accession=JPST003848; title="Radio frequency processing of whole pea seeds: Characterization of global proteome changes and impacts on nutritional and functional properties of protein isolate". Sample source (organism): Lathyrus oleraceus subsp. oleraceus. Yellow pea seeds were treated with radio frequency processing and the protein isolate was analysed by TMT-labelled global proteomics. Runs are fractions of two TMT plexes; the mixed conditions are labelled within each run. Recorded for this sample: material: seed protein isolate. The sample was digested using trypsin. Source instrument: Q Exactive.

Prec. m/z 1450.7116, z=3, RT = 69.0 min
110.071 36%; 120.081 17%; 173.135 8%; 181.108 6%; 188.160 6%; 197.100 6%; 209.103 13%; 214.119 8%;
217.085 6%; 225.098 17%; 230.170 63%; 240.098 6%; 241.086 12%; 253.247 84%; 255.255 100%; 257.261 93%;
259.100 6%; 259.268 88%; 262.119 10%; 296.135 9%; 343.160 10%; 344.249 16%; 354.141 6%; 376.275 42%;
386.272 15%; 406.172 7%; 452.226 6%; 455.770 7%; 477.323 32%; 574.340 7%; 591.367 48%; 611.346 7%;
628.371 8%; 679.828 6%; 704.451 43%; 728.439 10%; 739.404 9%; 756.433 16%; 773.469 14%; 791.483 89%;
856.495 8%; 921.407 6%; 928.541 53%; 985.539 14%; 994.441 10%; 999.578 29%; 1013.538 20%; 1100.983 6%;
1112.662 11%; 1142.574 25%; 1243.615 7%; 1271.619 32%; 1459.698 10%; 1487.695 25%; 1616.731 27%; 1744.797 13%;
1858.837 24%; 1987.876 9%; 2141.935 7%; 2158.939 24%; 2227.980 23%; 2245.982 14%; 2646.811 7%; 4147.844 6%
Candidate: [TMT6plex]-RGGQQQEEESEEQNEGNSVLSGFNVEFLAHSLNTK[TMT6plex] (99%)
PTMs: a TMT 6/10/11-plex tag on the N-terminus and a TMT 6/10/11-plex tag on K35; Precursor mass error: -1.7 ppm; Intensity explained: 67%; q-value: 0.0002; Measured neutral mass: 4349.113 Da
Fragment assignments: 376.28 y1 +K[TMT6plex], 477.32 y2 +T, 591.37 y3 +N, 704.45 y4 +L, 791.48 y5 +S, 928.54 y6 +H, 999.58 y7 +A, 1112.66 y8 +L, 386.27 b1 +[TMT6plex]-R, 628.37 b4 +GGQ, 756.43 b5 +Q, 1013.54 b7 +QE, 1142.57 b8 +E, 1271.62 b9 +E, 679.83 b10++ +S, 1487.70 b11 +E, 1616.73 b12 +E, 1744.80 b13 +Q, 1858.84 b14 +N, 1987.88 b15 +E, 994.44 b15++, 2158.94 b17 +GN, 2245.98 b18 +S, 574.34 y3-NH3, 773.47 y5-H2O, 455.77 y6-H2O++, 611.35 b4-NH3, 739.40 b5-NH3, 921.41 b14-NH3++, 2141.94 b17-NH3, 2227.98 b18-H2O, 728.44 a5, 985.54 a7, 1243.62 a9, 1459.70 a11, 181.11 int. AH-CO, 209.10 int. AH, 214.12 int. NV, 225.10 int. HS, 262.12 int. FN, 296.14 int. AHS, 343.16 int. NVE, 406.17 int. SGFN, 452.23 int. HSLN, 110.07 immonium H, 120.08 immonium F, 230.17 cleaved tag